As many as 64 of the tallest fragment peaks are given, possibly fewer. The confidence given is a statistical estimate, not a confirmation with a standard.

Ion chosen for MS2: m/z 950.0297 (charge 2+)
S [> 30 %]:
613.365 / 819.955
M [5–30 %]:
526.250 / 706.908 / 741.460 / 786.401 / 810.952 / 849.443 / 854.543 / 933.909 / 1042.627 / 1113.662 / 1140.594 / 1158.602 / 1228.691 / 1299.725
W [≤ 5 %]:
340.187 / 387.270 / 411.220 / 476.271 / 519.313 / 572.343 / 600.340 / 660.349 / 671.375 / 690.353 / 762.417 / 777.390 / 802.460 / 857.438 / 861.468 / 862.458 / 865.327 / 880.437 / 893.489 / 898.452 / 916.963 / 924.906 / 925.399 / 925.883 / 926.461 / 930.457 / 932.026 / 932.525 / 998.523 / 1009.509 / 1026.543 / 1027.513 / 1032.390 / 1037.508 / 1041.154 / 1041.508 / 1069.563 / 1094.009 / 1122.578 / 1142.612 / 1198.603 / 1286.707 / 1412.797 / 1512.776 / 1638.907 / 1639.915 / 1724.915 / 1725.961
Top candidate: LFPQ[+0.9840]LAN[+0.9840]ASTLKPEVIR
Match probability: 0.98
Elemental formula: C87H143N21O26
Mass error: -3.4 ppm
Cleavages seen: 11 of 16
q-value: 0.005
Measured neutral mass: 1898.045 Da
Fragment annotation: {"internal-PQ[+0.9840]L": 340.19, "y3": 387.27, "internal-PQ[+0.9840]LA": 411.22, "internal-PQ[+0.9840]LAN[+0.9840]": 526.25, "a5": 572.34, "b5": 600.34, "y5": 613.37, "b6": 671.38, "y13²⁺": 706.91, "y6": 741.46, "y14-H2O²⁺": 762.42, "b7": 786.40, "y15-H2O²⁺": 810.95, "y15²⁺": 819.96, "y7": 854.54, "b8": 857.44, "y16²⁺": 893.49, "b9-H2O": 926.46, "b10-H2O": 1027.51, "y9": 1042.63, "y10": 1113.66, "b11-H2O": 1140.59, "b11": 1158.60, "y11": 1228.69, "b12": 1286.71, "y12": 1299.73, "y13": 1412.80, "y15": 1638.91, "y15 isotope": 1639.92}

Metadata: Proteins were subjected to digestion with trypsin. The fragmentation method was CID, and the measurements were made on LTQ Orbitrap Velos.